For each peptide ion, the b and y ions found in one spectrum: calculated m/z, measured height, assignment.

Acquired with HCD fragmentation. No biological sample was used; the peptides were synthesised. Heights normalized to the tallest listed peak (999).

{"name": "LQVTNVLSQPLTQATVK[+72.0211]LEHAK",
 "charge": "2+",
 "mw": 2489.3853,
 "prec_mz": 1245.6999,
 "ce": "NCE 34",
 "mz_values": [147.113, 218.150, 242.150, 341.218, 355.209, 484.251, 556.309, 597.336, 655.377, 768.461, 797.452, 896.520, 997.568, 1068.599, 1068.605, 1196.663, 1297.711, 1507.848, 1635.906, 1722.938, 1836.023],
 "intensity_values": [59, 74, 674, 232, 226, 153, 177, 225, 343, 62, 368, 119, 166, 157, 157, 99, 155, 999, 69, 259, 190],
 "ann": ["y1", "y2", "b2", "b3", "y3", "y4", "b5", "y5", "b6", "b7", "y6", "y7", "y8", "b19++", "y9", "y10", "y11", "y13", "y14", "y15", "y16"]}

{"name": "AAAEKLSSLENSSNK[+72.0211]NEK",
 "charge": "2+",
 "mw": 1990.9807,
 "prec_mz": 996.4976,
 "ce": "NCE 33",
 "mz_values": [143.081, 147.113, 214.119, 276.155, 343.161, 471.256, 590.314, 878.421, 1408.655, 1521.739],
 "intensity_values": [696, 192, 999, 119, 59, 68, 430, 53, 745, 133],
 "ann": ["b2", "y1", "b3", "y2", "b4", "b5", "y4", "y7", "y12", "y13"]}

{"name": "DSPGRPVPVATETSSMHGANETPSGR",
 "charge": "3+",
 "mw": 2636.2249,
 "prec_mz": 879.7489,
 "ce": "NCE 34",
 "mz_values": [175.119, 203.066, 232.140, 259.140, 300.119, 355.185, 403.711, 416.225, 453.246, 488.764, 513.242, 517.273, 539.288, 578.762, 603.809, 622.278, 646.315, 654.333, 665.794, 709.363, 716.318, 760.358, 780.839, 831.396, 866.881, 875.415, 888.417, 903.926, 905.484, 939.444, 964.942, 976.521, 996.466, 1025.476, 1060.987, 1063.003, 1077.569, 1111.511, 1156.516, 1206.611, 1218.090, 1243.548, 1307.659, 1330.580, 1394.691, 1431.628, 1481.723, 1560.671, 1612.764, 1661.718, 1732.755],
 "intensity_values": [82, 14, 38, 14, 12, 15, 44, 239, 18, 54, 547, 223, 52, 29, 54, 36, 78, 28, 43, 166, 78, 153, 10, 202, 28, 83, 999, 54, 87, 57, 94, 134, 42, 498, 60, 41, 56, 39, 107, 125, 18, 111, 47, 107, 36, 83, 77, 27, 229, 34, 11],
 "ann": ["y1", "b2", "y2", "y5++", "b3", "b7++", "b8++", "y4", "b9++", "b10++", "b5", "y5", "b11++", "y11++", "b12++", "y12++", "y6", "b13++", "y13++", "b7", "y14++", "y7", "y15++", "y8", "y17++", "b17++", "y9", "b18++", "b9", "b19++", "y19++", "b10", "b20++", "y10", "b21++", "y21++", "b11", "b22++", "y11", "b12", "y24++", "y12", "b13", "y13", "b14", "y14", "b15", "y15", "b16", "y16", "y17"]}

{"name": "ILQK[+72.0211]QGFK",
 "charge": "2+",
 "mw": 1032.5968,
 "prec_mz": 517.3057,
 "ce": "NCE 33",
 "mz_values": [147.113, 227.175, 294.181, 351.203, 355.234, 404.222, 460.764, 479.261, 555.350, 679.377, 807.436, 920.520],
 "intensity_values": [162, 282, 75, 262, 60, 81, 144, 278, 16, 677, 999, 701],
 "ann": ["y1", "b2", "y2", "y3", "b3", "y6++", "y7++", "y4", "b4", "y5", "y6", "y7"]}

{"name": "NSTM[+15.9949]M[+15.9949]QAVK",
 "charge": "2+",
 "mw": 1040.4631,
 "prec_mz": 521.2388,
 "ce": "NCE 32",
 "mz_values": [147.113, 202.082, 246.181, 317.218, 370.177, 420.701, 445.277, 450.165, 464.217, 592.312, 725.259, 739.348, 840.395, 895.365, 927.427],
 "intensity_values": [999, 248, 371, 143, 46, 162, 135, 67, 46, 353, 46, 288, 227, 98, 90],
 "ann": ["y1", "b2", "y2", "y3", "y6++", "y7++", "y4", "b4", "y8++", "y5", "b6", "y6", "y7", "b8", "y8"]}

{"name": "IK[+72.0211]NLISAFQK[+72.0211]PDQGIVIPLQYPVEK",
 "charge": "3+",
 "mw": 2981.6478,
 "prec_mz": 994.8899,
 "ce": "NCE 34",
 "mz_values": [147.113, 276.155, 314.207, 428.250, 472.277, 487.271, 541.334, 635.340, 644.369, 654.419, 763.398, 812.488, 876.483, 959.556, 973.535, 1086.619, 1087.615, 1174.665, 1185.688, 1287.731, 1355.793, 1695.932],
 "intensity_values": [81, 95, 260, 419, 621, 75, 329, 274, 34, 95, 80, 42, 59, 30, 999, 287, 170, 26, 241, 95, 100, 112],
 "ann": ["y1", "y2", "b2", "b3", "y4", "y8++", "b4", "y5", "b10++", "b5", "y6", "b7", "y7", "b8", "y8", "y9", "b9", "b20++", "y10", "b10", "y12", "y15"]}

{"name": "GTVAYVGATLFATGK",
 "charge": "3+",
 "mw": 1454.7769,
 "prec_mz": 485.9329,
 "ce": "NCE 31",
 "mz_values": [147.113, 159.076, 204.134, 258.145, 262.147, 305.182, 318.689, 329.182, 376.219, 433.243, 523.287, 564.308, 591.314, 636.372, 648.335, 737.419, 808.456, 865.478, 964.546, 1127.609, 1198.647],
 "intensity_values": [999, 333, 302, 802, 113, 350, 25, 303, 448, 19, 866, 49, 100, 238, 14, 125, 41, 250, 93, 32, 12],
 "ann": ["y1", "b2", "y2", "b3", "y5++", "y3", "y6++", "b4", "y4", "y9++", "y5", "y11++", "b6", "y6", "b7", "y7", "y8", "y9", "y10", "y11", "y12"]}

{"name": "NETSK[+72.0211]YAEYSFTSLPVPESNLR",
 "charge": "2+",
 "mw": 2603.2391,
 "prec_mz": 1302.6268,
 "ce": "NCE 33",
 "mz_values": [175.119, 244.093, 288.203, 345.140, 489.278, 715.373, 795.352, 911.495, 1024.579, 1111.611, 1212.658, 1359.727, 1446.759, 1609.822, 1738.865, 1809.902],
 "intensity_values": [157, 152, 474, 98, 169, 839, 63, 999, 147, 229, 237, 183, 239, 238, 172, 144],
 "ann": ["y1", "b2", "y2", "b3", "y4", "y6", "b6", "y8", "y9", "y10", "y11", "y12", "y13", "y14", "y15", "y16"]}

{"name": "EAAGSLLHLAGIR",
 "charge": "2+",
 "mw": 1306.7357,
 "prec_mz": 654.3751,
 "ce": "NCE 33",
 "mz_values": [175.119, 201.087, 272.124, 288.203, 329.146, 333.706, 345.224, 390.248, 416.178, 416.262, 446.790, 490.306, 518.817, 529.262, 529.346, 554.335, 589.854, 642.346, 666.405, 779.405, 779.489, 892.489, 892.573, 963.526, 979.605, 1020.547, 1036.626, 1107.663],
 "intensity_values": [253, 272, 50, 41, 15, 163, 179, 81, 35, 337, 42, 86, 207, 46, 486, 329, 127, 42, 999, 61, 740, 46, 309, 20, 226, 18, 477, 322],
 "ann": ["y1", "b2", "b3", "y2", "b4", "y6++", "y3", "y7++", "b5", "y4", "y8++", "y9++", "y10++", "b6", "y5", "y11++", "y12++", "b7", "y6", "b8", "y7", "b9", "y8", "b10", "y9", "b11", "y10", "y11"]}

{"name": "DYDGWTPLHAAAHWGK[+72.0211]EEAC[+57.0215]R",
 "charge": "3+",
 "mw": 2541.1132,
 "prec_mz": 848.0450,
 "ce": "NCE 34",
 "mz_values": [175.119, 279.098, 394.124, 451.146, 637.225, 738.273, 921.409, 1156.506, 1227.543, 1298.580],
 "intensity_values": [999, 884, 495, 414, 150, 158, 382, 261, 117, 271],
 "ann": ["y1", "b2", "b3", "b4", "b5", "b6", "y7", "b10", "b11", "b12"]}

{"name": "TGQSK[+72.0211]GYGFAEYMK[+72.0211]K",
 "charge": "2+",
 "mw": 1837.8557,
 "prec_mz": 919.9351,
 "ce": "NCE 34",
 "mz_values": [147.113, 159.076, 287.135, 347.229, 374.167, 478.269, 523.255, 641.333, 770.375, 841.412, 988.481, 1045.502, 1208.566, 1265.587, 1465.703, 1552.735],
 "intensity_values": [197, 214, 392, 655, 165, 460, 49, 505, 230, 338, 153, 673, 367, 999, 226, 185],
 "ann": ["y1", "b2", "b3", "y2", "b4", "y3", "y8++", "y4", "y5", "y6", "y7", "y8", "y9", "y10", "y11", "y12"]}